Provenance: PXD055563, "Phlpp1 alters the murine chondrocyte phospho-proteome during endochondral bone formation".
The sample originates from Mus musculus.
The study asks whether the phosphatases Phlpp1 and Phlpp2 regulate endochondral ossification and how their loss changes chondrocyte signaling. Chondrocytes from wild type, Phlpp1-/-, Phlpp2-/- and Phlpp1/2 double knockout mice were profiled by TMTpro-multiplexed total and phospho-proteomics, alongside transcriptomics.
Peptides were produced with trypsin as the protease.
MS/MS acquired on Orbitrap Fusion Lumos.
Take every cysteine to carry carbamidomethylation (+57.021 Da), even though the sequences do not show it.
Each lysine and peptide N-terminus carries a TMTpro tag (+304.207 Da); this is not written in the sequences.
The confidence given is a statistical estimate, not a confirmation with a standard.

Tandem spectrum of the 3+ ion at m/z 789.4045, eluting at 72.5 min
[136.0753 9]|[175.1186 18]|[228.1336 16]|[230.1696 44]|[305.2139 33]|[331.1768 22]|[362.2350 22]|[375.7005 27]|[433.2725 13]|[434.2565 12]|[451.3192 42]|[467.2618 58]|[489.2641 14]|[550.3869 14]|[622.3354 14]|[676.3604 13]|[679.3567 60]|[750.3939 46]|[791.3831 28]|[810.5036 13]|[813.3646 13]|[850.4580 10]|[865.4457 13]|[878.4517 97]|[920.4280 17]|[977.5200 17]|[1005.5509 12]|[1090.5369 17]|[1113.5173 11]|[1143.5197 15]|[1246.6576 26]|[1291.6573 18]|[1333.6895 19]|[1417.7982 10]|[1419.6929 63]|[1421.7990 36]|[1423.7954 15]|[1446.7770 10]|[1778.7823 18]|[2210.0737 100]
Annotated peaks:
imm Y 136.0753
intact tag 305.2139
b1 362.2350
b2 433.2725
y1 451.3192
y2 550.3869
b4 676.3604
b5 791.3831
y4 810.5036
b6 920.4280
y8 1246.6576
y9 1333.6895
y10 1446.7770
Peptide: GANEDELSPETSPYVK and a sodium ion in place of a proton (+21.982 Da), position not fixed by the fragments
How sure: strong, 90%
Could also be: none close